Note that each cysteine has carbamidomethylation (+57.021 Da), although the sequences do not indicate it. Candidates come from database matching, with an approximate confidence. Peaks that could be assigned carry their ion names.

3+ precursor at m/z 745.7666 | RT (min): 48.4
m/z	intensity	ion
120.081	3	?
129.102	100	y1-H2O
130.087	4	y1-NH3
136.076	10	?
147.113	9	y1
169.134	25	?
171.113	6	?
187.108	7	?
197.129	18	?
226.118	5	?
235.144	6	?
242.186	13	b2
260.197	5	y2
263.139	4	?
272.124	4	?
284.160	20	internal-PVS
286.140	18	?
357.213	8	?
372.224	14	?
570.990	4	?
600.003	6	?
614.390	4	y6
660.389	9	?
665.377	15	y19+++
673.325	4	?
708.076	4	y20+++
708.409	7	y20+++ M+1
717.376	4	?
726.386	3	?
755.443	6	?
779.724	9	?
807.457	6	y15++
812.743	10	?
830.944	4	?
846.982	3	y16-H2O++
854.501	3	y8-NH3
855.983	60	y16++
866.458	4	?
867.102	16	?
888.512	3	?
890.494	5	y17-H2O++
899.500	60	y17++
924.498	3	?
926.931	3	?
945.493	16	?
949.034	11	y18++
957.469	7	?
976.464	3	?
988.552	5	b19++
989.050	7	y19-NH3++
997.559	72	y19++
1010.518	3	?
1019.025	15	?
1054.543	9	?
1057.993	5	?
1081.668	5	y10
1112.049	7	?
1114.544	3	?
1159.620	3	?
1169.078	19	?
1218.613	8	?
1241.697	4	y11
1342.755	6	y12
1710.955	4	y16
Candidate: LKPVSPGTITCPLRTPGSLLK
Assignment confidence: 99%
Theoretical neutral mass: 2234.2821 Da | Precursor error: -1.8 ppm | Intensity explained: 58% | Backbone bonds with an ion: 12 of 20 | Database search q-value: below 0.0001 | Measured neutral mass: 2234.278 Da

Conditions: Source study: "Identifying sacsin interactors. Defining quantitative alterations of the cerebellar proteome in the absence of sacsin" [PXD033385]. Species in the dataset: Homo sapiens and Mus musculus. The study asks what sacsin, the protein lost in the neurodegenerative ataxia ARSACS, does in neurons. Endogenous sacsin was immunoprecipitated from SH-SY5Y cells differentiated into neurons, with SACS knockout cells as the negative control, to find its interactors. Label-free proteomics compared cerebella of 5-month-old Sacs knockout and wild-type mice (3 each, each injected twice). The sample: strain: C57BL/6; material: cerebellum; genotype: Sacs knockout; extract: whole tissue lysate (8 M urea); method: Orbitrap Exploris 480. Protease used: trypsin. Fragmentation by HCD.